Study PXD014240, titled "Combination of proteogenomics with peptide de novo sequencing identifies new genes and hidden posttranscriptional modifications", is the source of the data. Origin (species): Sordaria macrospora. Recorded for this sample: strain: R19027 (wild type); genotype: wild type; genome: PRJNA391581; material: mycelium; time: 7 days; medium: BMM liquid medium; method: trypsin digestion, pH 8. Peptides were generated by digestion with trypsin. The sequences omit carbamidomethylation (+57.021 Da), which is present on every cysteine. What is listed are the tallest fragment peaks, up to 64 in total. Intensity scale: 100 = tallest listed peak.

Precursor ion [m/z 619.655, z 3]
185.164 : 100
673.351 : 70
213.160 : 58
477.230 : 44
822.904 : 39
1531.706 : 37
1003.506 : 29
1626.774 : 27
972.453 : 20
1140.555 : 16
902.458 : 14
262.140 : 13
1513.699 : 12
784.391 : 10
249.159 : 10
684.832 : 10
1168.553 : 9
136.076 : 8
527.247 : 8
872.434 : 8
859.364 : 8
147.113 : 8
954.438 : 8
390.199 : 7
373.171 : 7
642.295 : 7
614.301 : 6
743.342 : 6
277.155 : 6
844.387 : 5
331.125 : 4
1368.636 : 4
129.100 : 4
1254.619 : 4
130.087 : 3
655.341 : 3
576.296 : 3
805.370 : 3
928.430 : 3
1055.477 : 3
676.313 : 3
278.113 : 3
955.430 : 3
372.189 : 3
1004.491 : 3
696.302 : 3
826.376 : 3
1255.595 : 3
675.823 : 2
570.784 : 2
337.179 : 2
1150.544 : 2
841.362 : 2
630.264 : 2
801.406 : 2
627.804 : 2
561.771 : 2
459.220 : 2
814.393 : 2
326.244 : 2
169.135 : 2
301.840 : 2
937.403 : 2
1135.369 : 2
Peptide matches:
* IVIYNNHTTQPVSQDK 99%
PTMs: none
Molecular formula: C81H129N23O27
Calculated mass: 1855.9428 Da
Explained intensity: 84%
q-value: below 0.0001
Source protein: AMP-dependent synthetase/ligase domain-containing protein (SMACR_06345, A0A8S8ZZZ0)
Location: 211-226
Stretches of unproven order: none
Fragment annotation:
y1-17: 130.087
imm Y: 136.076
y1: 147.113
a2: 185.164
b2: 213.160
int. IY-28: 249.159
y2: 262.140
int. IY: 277.155
int. YN: 278.113
b3: 326.244
int. SQD: 331.125
y6(2+): 337.179
y3-18: 372.189
y3-17: 373.171
y3: 390.199
y4-18: 459.220
y4: 477.230
int. PVSQD: 527.247
y10(2+): 570.784
y5: 576.296
y11(2+): 627.804
y6-18: 655.341
y6: 673.351
y12-18(2+): 675.823
y12-17(2+): 676.313
y12(2+): 684.832
y7-17: 784.391
y7: 801.406
y14-17(2+): 814.393
y14(2+): 822.904
y15(2+): 872.434
y8: 902.458
y9: 1003.506
y10: 1140.555
y11: 1254.619
y12: 1368.636
y13-18: 1513.699
y13: 1531.706
y14-18: 1626.774